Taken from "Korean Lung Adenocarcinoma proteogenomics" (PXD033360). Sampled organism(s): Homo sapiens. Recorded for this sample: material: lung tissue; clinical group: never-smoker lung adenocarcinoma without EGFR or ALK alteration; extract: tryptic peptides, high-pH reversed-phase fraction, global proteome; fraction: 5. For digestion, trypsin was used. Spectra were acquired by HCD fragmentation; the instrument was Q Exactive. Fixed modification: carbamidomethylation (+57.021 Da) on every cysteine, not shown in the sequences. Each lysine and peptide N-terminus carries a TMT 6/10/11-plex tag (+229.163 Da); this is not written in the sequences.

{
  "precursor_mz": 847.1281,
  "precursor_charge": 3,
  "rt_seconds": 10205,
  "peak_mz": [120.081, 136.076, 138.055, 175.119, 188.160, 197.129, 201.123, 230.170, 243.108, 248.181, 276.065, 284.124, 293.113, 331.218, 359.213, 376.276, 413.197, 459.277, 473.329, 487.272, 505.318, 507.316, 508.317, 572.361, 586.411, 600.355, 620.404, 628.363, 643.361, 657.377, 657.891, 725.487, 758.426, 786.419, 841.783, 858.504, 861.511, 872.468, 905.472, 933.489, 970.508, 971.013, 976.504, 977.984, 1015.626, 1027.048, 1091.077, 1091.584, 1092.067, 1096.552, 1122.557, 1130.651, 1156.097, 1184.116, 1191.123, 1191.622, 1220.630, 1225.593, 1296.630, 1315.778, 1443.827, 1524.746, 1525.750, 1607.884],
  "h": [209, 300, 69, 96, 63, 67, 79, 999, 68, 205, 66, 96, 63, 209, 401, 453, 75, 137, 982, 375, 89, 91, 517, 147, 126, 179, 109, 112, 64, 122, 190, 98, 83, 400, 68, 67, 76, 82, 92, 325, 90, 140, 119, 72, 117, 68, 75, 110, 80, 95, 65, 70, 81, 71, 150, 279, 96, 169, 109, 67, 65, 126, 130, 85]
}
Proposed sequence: EQLGEFYEALDCLRIPK
Reliability: 99%
Chemical formula: C109[13C]8H185N25[15N]2O33S
Calculated monoisotopic mass: 2538.3558 Da
Mass error: +2.6 ppm
Explained intensity: 73%
Bonds covered: 14 of 16
Protein match: Alpha-1-acid glycoprotein 1 (ORM1, P02763)
Location: 154-170
Protein's organism: Homo sapiens
Fragment assignments: 230.17 = tag ion, 473.33 = y(2), 508.32 = y(6)++, 376.28 = y(1), 359.21 = b(1), 786.42 = b(5), 487.27 = b(2), 933.49 = b(6), 136.08 = Imm-Y, 331.22 = a(1), 120.08 = Imm-F, 657.89 = y(9)++, 600.36 = b(3), 1225.59 = b(8), 572.36 = a(3), 971.01 = y(14)++ isotope, 459.28 = a(2), 1525.75 = b(11) isotope, 1524.75 = b(11), 586.41 = y(3), 657.38 = b(4), 1015.63 = y(6), 1091.58 = y(16)++ isotope, 1296.63 = b(9), 725.49 = y(4)-NH3, 1096.55 = b(7), 970.51 = y(14)++, 758.43 = a(5), 1091.08 = y(16)++, 1130.65 = y(7), 1027.05 = y(15)++, 276.07 = int(DC), 1443.83 = y(10), 293.11 = int(YE)